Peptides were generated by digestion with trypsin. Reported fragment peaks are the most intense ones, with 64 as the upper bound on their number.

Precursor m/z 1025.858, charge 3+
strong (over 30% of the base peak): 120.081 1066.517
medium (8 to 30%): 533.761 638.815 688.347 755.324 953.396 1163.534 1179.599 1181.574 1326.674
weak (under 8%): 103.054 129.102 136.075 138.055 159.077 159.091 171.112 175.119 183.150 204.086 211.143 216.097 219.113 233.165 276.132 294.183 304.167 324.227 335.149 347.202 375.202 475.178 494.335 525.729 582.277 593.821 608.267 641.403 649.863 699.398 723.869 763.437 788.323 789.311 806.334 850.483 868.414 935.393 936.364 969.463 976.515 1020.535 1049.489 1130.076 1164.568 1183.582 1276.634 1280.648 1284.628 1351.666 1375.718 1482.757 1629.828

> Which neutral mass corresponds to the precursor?
A neutral mass of 3074.552 Da follows from (m/z − 1.00728) × 3.

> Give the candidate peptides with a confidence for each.
* ASDNSSLMFPILVAFGVFIPTLFC(cam)LC(cam)R | 99%

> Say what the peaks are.
| m/z | ion |
|---|---|
| 120.081 | imm F |
| 159.077 | b2 |
| 171.112 | VA internal |
| 175.119 | y1 |
| 183.150 | PI-CO internal |
| 211.143 | PI internal |
| 219.113 | AF internal |
| 276.132 | AFG internal |
| 304.167 | FGV internal |
| 324.227 | PIL internal |
| 335.149 | y2 |
| 375.202 | VAFG internal |
| 475.178 | b5 |
| 494.335 | PILVA internal |
| 533.761 | y8++ |
| 608.267 | y4 |
| 641.403 | PILVAF internal |
| 788.323 | b8-H2O |
| 789.311 | b8-NH3 |
| 806.334 | b8 |
| 868.414 | y6 |
| 935.393 | b9-H2O |
| 953.396 | b9 |
| 969.463 | y7 |
| 1049.489 | y8-NH3 |
| 1066.517 | y8 |
| 1163.534 | b11 |
| 1179.599 | y9 |
| 1276.634 | b12 |
| 1326.674 | y10 |
| 1482.757 | y12 |
| 1629.828 | y13 |